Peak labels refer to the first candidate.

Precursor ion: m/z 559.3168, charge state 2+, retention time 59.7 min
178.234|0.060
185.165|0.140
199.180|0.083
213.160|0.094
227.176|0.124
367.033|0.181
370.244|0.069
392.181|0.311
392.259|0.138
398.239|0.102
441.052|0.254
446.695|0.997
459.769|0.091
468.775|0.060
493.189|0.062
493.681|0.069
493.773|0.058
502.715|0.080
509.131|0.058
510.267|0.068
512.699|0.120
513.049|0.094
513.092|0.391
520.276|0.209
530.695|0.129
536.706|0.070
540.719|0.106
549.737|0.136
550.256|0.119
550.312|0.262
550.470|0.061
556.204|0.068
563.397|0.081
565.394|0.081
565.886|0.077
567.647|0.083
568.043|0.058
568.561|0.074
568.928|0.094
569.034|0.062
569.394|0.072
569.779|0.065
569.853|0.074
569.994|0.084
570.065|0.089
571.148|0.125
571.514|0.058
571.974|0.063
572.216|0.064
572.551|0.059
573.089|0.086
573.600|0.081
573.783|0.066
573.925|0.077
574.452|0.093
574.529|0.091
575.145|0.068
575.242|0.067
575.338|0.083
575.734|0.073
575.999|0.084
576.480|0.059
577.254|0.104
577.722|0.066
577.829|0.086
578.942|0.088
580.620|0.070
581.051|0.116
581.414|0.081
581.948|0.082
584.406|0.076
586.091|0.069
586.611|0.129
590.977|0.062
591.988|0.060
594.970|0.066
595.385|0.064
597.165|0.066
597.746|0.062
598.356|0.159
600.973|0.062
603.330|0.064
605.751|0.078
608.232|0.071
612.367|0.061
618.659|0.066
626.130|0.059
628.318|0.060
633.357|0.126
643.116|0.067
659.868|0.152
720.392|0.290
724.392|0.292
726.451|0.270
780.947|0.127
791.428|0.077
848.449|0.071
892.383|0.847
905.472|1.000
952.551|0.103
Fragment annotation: y3 +PEF (392.18); y4 +K (520.28); y5 +L (633.36); y6 +S (720.39); y7 +A (791.43); y8 +G (848.45); y9 +G (905.47); b2 +LV (213.16); b5 +GGA (398.24); b7 +SL (598.36); b8 +K (726.45); b10 +PE (952.55); y10-18^2+ (493.77); a2 (185.17); a5 (370.24); precursor-18^2+ (550.31)
Match: LVGGASLKPEF
ID confidence: confident, 99%
PTMs: none | Elemental formula: C52H84N12O15 | Monoisotopic mass: 1116.6179 Da | Cleavages seen: 8 of 10 | Source protein: Triosephosphate isomerase (TPI1, P60174) | Location: 231-241 | Organism: Homo sapiens | Measured neutral mass: 1116.619 Da

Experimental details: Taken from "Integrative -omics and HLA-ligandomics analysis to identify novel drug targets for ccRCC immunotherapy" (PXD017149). The sample analysed here came from Homo sapiens. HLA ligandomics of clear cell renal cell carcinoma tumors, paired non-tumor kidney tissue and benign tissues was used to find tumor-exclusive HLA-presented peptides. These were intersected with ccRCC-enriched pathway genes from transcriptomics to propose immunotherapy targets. Sample conditions: material: kidney tumor tissue; clinical group: clear cell renal cell carcinoma. These peptides were analyzed without prior protease digestion. Which instrument and fragmentation? LTQ Orbitrap and CID.